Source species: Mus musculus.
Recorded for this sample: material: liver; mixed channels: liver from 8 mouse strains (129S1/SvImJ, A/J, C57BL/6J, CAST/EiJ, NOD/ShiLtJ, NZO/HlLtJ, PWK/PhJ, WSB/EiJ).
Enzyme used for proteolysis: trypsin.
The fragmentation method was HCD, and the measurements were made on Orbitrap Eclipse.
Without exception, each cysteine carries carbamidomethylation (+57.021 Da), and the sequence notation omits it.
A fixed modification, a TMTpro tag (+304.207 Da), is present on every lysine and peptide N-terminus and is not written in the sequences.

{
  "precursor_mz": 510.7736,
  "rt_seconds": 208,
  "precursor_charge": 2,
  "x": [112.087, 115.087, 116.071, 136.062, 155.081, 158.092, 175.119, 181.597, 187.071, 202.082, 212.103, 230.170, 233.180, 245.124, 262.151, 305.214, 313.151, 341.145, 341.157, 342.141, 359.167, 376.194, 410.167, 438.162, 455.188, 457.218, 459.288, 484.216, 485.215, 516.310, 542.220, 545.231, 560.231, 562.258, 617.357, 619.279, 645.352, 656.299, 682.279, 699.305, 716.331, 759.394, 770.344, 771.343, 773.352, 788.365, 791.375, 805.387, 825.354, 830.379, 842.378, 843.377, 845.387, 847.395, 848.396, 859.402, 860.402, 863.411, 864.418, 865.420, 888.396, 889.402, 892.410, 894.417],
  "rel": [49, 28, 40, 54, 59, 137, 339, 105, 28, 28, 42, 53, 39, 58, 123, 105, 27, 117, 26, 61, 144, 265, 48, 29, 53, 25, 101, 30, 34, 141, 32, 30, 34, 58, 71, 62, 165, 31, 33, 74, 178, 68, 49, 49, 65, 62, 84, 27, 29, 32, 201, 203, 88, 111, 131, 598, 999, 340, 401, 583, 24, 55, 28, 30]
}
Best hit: PGGENSR (99%)
Calculated monoisotopic mass: 1019.5321 Da; Matched intensity: 26%; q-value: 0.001; Measured neutral mass: 1019.533 Da
Fragment assignments: immonium R-NH3 112.087, y1-NH3 158.092, y1 175.119, y2-NH3 245.124, y2 262.151, whole tag 305.214, y3-NH3 359.167, y3 376.194, b2 459.288, b3 516.310, y5-NH3 545.231, y5 562.258, a4 617.357, y6 619.279, b4 645.352, b5 759.394